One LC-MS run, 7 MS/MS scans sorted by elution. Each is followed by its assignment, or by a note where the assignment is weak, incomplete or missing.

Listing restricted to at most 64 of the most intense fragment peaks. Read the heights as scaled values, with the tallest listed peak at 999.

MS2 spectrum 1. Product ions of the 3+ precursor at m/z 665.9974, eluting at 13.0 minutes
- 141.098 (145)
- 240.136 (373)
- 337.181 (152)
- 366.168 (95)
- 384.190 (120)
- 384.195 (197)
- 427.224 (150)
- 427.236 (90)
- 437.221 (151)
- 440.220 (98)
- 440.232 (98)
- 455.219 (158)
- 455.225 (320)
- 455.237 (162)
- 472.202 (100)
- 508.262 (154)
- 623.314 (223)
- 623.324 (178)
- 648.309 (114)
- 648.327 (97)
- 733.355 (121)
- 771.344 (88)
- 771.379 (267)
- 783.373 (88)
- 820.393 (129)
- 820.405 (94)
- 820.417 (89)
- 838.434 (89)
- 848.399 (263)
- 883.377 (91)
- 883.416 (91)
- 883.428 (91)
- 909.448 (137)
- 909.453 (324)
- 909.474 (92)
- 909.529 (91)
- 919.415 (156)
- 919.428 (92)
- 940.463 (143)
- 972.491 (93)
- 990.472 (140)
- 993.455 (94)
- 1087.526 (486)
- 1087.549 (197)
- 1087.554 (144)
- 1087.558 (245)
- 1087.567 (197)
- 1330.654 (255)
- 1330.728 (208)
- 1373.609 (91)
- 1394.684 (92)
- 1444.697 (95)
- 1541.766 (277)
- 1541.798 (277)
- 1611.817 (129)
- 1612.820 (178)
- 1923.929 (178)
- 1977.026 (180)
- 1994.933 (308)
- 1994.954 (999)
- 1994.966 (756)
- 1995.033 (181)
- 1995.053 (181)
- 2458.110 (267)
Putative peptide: APGSAAPAAGSAPAAAEEKKDE
Posterior probability: 90%
Chemical formula: C83H134N24O33
Calculated monoisotopic mass: 1994.9545 Da
Precursor mass error: +7.9 ppm
Taxon: Homo sapiens
Precursor neutral mass: 1994.970 Da
Residues the ladder does not order: A1-A5, A9-S11, A16-E17, E18-E22
Peak labels: a2 = 141.098, int. AAP = 240.136, b5-H2O = 366.168, b5 = 384.190, a6 = 427.236, b6-H2O = 437.221, int. PAAAE = 440.220, b6 = 455.225, b8 = 623.314, y5 = 648.327, b10-H2O = 733.355, y16 2+ = 771.379, b11-H2O = 820.393, b11 = 838.434, y7 = 848.399, b12 = 909.448, y8 = 919.428, y9-H2O = 972.491, y9 = 990.472, y10 = 1087.526, b17-H2O = 1330.654, y15 = 1444.697, y16 = 1541.766, y17 = 1612.820

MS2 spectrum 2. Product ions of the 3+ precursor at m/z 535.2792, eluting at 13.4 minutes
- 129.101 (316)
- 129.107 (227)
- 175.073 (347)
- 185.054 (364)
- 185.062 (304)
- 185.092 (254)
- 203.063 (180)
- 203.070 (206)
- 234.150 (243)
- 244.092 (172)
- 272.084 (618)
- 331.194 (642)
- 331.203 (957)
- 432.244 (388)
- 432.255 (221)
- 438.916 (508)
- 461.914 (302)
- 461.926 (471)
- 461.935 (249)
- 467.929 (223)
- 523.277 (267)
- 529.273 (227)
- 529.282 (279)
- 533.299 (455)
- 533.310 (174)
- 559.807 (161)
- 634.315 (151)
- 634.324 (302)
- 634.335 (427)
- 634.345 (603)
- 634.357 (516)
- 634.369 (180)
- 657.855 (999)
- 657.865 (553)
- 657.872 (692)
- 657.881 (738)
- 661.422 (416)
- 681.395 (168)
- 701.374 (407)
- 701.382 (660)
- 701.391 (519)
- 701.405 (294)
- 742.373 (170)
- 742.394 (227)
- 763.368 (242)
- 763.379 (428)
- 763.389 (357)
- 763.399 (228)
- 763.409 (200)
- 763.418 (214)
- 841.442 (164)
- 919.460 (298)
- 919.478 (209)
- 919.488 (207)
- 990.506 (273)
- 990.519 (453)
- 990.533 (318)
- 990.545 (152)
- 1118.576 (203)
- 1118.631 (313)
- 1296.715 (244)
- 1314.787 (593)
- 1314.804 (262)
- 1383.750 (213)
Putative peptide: DSSPVKAGVETTTPSK
Posterior probability: 99%
Chemical formula: C67H114N18O27
Calculated monoisotopic mass: 1602.8101 Da
Precursor mass error: +3.5 ppm
Precursor neutral mass: 1602.816 Da
Residues the ladder does not order: D1-S2, P4-V5, S15-K16
Peak labels: y1-H2O = 129.101, a2 = 175.073, b2-H2O = 185.054, b2 = 203.063, y2 = 234.150, b3-H2O = 272.084, y3 = 331.194, y4 = 432.244, y13 3+ = 438.916, y14 3+ = 467.929, p-H2O 3+ = 529.273, y5 = 533.299, y11 2+ = 559.807, y6 = 634.345, y13 2+ = 657.865, y14 2+ = 701.382, b8 = 742.373, y7 = 763.379, b9 = 841.442, y9 = 919.478, y10 = 990.506, y11 = 1118.631, y13-H2O = 1296.715, y14-H2O = 1383.750

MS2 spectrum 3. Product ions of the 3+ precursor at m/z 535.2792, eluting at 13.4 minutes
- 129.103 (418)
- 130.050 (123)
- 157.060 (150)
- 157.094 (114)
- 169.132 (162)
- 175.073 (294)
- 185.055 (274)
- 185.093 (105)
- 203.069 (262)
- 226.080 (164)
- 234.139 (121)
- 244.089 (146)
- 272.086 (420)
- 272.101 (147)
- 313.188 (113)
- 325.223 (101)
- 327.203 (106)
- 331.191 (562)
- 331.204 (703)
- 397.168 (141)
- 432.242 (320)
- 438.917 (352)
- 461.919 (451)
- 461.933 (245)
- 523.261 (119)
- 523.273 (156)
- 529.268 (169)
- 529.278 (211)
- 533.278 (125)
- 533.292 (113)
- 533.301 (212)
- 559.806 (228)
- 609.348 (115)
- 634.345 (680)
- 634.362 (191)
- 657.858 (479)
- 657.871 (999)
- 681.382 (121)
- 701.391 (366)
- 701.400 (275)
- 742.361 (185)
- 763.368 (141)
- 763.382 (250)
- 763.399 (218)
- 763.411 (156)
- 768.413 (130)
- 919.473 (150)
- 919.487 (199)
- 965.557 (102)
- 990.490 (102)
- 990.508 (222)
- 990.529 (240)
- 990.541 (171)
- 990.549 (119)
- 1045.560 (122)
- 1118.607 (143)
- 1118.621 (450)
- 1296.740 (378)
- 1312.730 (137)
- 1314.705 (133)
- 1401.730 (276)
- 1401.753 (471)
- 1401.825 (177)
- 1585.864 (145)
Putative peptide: DSSPVKAGVETTTPSK
Posterior probability: 99%
Chemical formula: C67H114N18O27
Calculated monoisotopic mass: 1602.8101 Da
Precursor mass error: +3.5 ppm
Precursor neutral mass: 1602.816 Da
Residues the ladder does not order: D1-S2, S15-K16
Peak labels: y1-H2O = 129.103, y3-H2O 2+ = 157.094, a2 = 175.073, b2-H2O = 185.055, int. SP = 185.093, b2 = 203.069, y2 = 234.139, b3-H2O = 272.086, y3-H2O = 313.188, int. PVK = 325.223, y3 = 331.204, y4 = 432.242, y13 3+ = 438.917, p-H2O 3+ = 529.278, y5 = 533.292, y11 2+ = 559.806, y12 2+ = 609.348, y6 = 634.345, y13 2+ = 657.871, y14 2+ = 701.391, b8 = 742.361, y7 = 763.382, y9 = 919.473, y10 = 990.508, y11 = 1118.607, y13-H2O = 1296.740, y13 = 1314.705, y14 = 1401.753

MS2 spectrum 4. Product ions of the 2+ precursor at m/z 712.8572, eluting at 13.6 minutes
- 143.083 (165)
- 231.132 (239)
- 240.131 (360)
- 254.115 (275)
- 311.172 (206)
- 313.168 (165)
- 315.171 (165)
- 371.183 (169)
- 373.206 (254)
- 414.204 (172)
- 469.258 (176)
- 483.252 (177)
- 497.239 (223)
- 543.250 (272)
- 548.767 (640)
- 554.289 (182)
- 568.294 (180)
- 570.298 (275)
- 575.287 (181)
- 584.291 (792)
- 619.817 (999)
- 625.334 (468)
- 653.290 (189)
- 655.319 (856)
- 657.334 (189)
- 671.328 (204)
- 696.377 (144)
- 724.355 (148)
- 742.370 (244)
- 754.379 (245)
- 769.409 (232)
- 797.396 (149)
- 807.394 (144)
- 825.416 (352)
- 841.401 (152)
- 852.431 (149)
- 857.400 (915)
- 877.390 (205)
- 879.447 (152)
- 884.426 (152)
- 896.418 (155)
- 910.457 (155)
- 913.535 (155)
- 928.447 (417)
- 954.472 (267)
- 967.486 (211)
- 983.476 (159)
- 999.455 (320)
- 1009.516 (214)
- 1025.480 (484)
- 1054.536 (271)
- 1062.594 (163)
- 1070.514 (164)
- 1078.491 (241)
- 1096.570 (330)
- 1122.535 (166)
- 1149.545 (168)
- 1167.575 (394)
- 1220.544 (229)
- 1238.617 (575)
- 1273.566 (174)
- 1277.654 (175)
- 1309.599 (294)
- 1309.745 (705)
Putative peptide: SPSAAEKGEPAAAAAP
Posterior probability: 98%
Chemical formula: C60H97N17O23
Calculated monoisotopic mass: 1423.6943 Da
Precursor mass error: +3.9 ppm
Taxon: Homo sapiens
Precursor neutral mass: 1423.700 Da
Residues the ladder does not order: S1-A5, G8-E9
Peak labels: int. AA = 143.083, b3-H2O = 254.115, y4-H2O = 311.172, int. EKG = 315.171, b5 = 414.204, y11-H2O 2+ = 497.239, b6 = 543.250, b12 2+ = 548.767, y7 = 568.294, b13-H2O 2+ = 575.287, b13 2+ = 584.291, b14 2+ = 619.817, b15 2+ = 655.319, b7 = 671.328, y9 = 754.379, b9 = 857.400, b10 = 954.472, b11 = 1025.480, b12-H2O = 1078.491, b12 = 1096.570, b13-H2O = 1149.545, b13 = 1167.575, b14-H2O = 1220.544, b14 = 1238.617, b15 = 1309.599

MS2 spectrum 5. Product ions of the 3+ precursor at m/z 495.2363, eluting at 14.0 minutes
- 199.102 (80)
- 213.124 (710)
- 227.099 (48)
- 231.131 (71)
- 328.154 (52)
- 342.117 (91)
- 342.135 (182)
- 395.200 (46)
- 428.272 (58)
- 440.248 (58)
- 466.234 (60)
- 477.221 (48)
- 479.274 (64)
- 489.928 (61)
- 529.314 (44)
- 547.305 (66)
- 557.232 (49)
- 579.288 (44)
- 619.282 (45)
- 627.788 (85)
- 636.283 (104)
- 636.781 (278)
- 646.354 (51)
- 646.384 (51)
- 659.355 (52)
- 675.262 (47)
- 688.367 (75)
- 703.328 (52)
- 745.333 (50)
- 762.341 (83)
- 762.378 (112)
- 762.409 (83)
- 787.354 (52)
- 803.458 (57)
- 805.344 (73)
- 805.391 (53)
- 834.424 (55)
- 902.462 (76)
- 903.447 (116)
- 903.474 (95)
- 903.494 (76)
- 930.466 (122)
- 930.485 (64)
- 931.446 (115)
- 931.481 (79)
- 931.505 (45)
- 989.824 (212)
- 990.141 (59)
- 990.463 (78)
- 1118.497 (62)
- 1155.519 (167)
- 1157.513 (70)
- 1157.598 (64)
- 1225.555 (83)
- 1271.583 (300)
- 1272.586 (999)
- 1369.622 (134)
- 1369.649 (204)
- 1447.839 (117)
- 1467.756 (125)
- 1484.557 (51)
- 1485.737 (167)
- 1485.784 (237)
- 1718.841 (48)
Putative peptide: no confident match
Precursor neutral mass: 1482.687 Da

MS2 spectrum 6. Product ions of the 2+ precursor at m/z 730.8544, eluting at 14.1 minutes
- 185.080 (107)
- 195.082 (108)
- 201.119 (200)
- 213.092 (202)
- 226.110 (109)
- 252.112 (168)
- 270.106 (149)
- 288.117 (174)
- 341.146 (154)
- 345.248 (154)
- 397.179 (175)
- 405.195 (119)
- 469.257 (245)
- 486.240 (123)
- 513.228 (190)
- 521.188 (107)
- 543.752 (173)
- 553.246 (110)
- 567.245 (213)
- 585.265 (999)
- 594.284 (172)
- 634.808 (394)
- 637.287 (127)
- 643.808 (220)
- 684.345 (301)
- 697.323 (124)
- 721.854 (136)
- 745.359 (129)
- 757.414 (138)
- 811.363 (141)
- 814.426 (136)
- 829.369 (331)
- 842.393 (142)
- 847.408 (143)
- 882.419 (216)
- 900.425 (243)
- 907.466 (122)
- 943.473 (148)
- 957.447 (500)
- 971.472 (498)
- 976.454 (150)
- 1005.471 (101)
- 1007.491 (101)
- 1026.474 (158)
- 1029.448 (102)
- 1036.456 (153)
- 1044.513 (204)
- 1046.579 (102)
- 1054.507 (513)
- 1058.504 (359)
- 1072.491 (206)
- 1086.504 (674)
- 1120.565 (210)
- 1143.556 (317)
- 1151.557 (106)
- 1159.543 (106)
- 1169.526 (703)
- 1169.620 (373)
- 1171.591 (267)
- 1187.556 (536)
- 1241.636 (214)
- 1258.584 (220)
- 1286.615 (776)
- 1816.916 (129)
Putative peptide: DPGASRGGTTGETVVG
Posterior probability: 99%
Chemical formula: C58H97N19O25
Calculated monoisotopic mass: 1459.6903 Da
Precursor mass error: +2.7 ppm
Taxon: Homo sapiens
Precursor neutral mass: 1459.694 Da
Residues the ladder does not order: D1-P2, S5-T10, V15-G16
Peak labels: b2-H2O = 195.082, b2 = 213.092, b3 = 270.106, int. TGE = 288.117, b4 = 341.146, int. PGASR = 469.257, y5-H2O = 486.240, b12 2+ = 543.752, b6-NH3 = 567.245, b13-H2O 2+ = 585.265, b13 2+ = 594.284, b14-H2O 2+ = 634.808, b14 2+ = 643.808, b15-H2O 2+ = 684.345, p-H2O 2+ = 721.854, y8-H2O = 745.359, b10-H2O = 882.419, b10 = 900.425, b11 = 957.447, a12 = 1058.504, b12 = 1086.504, y12 = 1120.565, a13 = 1159.543, b13-H2O = 1169.526, b13 = 1187.556, b14 = 1286.615

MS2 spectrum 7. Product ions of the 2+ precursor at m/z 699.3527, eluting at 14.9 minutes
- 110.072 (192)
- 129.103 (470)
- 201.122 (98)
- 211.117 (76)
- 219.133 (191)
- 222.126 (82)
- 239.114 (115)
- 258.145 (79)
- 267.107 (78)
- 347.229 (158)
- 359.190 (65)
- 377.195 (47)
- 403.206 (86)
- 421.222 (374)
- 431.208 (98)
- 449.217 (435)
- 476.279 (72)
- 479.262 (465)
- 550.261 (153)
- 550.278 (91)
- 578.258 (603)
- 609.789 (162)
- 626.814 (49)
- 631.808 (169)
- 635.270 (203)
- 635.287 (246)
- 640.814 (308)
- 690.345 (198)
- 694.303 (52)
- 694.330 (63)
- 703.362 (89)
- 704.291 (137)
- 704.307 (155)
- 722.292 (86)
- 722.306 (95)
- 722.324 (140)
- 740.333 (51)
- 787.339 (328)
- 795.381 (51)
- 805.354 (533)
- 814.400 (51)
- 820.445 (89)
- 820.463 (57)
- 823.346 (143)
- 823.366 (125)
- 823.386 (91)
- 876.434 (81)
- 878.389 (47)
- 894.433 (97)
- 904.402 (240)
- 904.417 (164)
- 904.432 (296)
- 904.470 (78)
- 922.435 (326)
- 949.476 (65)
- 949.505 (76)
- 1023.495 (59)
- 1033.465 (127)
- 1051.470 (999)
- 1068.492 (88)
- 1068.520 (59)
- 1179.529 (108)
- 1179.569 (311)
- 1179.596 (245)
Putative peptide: (-17.03)-QVTHEGSTVEKTV
Posterior probability: 99%
Chemical formula: C59H96N16O23
Calculated monoisotopic mass: 1396.6834 Da
Precursor mass error: +5.3 ppm
Precursor neutral mass: 1396.691 Da
Residues the ladder does not order: Q1-H4
Peak labels: imm(H) = 110.072, y2-H2O = 201.122, int. TH-CO = 211.117, y2 = 219.133, int. TH = 239.114, int. EK = 258.145, int. HE = 267.107, y3 = 347.229, int. EKT = 359.190, a4 = 421.222, b4-H2O = 431.208, b4 = 449.217, y4 = 476.279, a5 = 550.261, b5 = 578.258, b12-H2O 2+ = 631.808, b6 = 635.270, b12 2+ = 640.814, p-H2O 2+ = 690.345, b7-H2O = 704.307, b7 = 722.306, b8-H2O = 805.354, y8 = 820.445, b8 = 823.366, a9 = 894.433, b9-H2O = 904.417, b9 = 922.435, y9 = 949.476, b10-H2O = 1033.465, b10 = 1051.470, y10-H2O = 1068.520, b11 = 1179.569

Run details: The sample was sourced from Homo sapiens. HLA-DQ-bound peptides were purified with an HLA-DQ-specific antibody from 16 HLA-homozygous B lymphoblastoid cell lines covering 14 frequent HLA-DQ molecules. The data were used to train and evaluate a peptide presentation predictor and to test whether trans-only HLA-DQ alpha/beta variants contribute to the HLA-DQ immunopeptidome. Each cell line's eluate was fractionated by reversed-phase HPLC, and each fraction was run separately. Was there a digestion step? No, the peptides were measured without protease treatment. The instrument was TripleTOF 5600.